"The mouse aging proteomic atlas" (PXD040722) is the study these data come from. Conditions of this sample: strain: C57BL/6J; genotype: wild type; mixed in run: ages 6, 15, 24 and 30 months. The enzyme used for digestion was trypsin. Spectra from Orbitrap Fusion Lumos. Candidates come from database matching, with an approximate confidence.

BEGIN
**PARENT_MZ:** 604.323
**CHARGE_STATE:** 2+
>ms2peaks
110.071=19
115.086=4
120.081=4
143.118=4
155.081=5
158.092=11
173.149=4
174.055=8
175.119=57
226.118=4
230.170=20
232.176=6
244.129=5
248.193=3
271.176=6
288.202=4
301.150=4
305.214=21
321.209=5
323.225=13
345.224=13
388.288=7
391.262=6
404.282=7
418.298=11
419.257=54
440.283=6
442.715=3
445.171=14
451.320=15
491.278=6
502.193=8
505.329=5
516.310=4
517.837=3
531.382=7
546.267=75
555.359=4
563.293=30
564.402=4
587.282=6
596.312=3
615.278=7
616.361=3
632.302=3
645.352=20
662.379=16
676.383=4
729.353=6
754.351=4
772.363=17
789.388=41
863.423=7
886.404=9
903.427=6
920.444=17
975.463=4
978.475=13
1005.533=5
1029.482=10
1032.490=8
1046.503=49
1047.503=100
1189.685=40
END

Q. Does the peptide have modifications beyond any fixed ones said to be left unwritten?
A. Yes, the peptide bears a TMTpro tag on the N-terminus and dioxidation on W4.

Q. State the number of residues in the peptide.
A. 7 residues long.

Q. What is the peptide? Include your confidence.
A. [TMTpro]-NPEW[Dioxidation]GLR (90%)

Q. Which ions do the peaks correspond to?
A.
y1 175.119
y2 288.202
y3 345.224
y4 563.293
y6 789.388
b1 419.257
b2 516.310
b3 645.352
b4 863.423
b5 920.444
y1-NH3 158.092
y2-NH3 271.176
y4-NH3 546.267
y6-NH3 772.363
a1 391.262
PEW[Dioxidation] internal 445.171
PEW[Dioxidation]G internal 502.193
PEW[Dioxidation]GL internal 615.278
tag ion 305.214

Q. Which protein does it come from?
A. Methyltransferase-like 26 (Mettl26, Q9DCS2), residues 164 to 170.

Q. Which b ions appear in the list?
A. b1, b2, b3, b4 and b5.